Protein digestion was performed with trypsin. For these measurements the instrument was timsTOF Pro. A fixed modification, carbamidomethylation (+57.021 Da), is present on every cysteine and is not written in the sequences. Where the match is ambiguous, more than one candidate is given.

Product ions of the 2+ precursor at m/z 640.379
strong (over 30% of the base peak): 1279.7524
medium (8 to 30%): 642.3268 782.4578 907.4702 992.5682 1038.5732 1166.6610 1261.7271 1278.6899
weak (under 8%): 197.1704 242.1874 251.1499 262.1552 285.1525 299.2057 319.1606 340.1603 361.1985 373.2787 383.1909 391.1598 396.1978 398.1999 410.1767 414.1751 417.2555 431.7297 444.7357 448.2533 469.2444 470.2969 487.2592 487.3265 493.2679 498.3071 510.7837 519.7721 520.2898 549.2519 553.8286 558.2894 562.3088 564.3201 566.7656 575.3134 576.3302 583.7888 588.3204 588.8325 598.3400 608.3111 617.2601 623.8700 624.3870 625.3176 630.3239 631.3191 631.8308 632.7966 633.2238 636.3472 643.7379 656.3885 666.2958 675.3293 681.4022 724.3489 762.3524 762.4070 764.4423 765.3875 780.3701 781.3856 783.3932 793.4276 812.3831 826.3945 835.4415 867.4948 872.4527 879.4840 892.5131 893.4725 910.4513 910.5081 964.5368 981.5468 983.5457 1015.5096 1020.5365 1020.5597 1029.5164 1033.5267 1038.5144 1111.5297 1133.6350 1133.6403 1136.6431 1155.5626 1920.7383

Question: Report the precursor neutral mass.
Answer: Neutral mass = 2 × (m/z − 1.00728) = 1278.743 Da.

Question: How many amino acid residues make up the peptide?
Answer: A total of 12 residues.

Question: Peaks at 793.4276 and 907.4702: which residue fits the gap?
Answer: The observed gap, 114.0426, agrees with the residue mass of asparagine (N), 114.0429.

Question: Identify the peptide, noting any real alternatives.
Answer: LKGAQTGHNLLK (99%)

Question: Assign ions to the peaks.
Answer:
  373.2787 y3
  487.3265 y4
  624.3870 y5
  681.4022 y6
  782.4578 y7
  910.5081 y8
  981.5468 y9
  1038.5732 y10
  1166.6610 y11
  242.1874 b2
  299.2057 b3
  498.3071 b5
  793.4276 b8
  907.4702 b9
  1020.5597 b10
  510.7837 b10^2
  1133.6403 b11
  470.2969 y4-NH3
  764.4423 y7-H2O
  892.5131 y8-H2O
  893.4725 y8-NH3
  964.5368 y9-NH3
  575.3134 y11-NH3^2
  879.4840 a9
  992.5682 a10
  1279.7524 p
  410.1767 internal TGHN

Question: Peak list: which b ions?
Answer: b2, b3, b5, b8, b9, b10 and b11.

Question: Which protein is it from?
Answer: V-type proton ATPase subunit D (EDS130_LOCUS15063, A0A814H454, Adineta ricciae), residues 23 to 34 (other genes whose proteins hold it: 5).